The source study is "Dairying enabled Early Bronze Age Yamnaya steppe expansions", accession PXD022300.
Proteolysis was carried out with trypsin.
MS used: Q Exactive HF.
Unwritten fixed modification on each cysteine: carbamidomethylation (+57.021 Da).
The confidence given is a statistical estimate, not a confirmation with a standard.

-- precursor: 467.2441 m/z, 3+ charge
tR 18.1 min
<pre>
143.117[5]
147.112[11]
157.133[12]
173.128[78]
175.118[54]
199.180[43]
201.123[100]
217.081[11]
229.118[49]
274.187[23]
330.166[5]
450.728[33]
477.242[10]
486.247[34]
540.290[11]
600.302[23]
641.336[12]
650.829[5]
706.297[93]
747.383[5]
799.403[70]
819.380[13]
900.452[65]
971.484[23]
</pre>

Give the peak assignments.
175.12 y1 +R
641.34 y5
799.40 y7 +GT
900.45 y8 +T
450.73 y8²⁺
971.48 y9 +A
486.25 y9²⁺
600.30 y11²⁺ +DL
650.83 y12²⁺ +T
201.12 b2 +VT
477.24 y9-H2O²⁺
173.13 a2
217.08 int(TD)
229.12 int(DL)
330.17 int(TDL)

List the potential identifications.
VTDLATGTSHEIR (very strong)

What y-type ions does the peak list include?
y1, y5, y7, y8, y9, y11 and y12.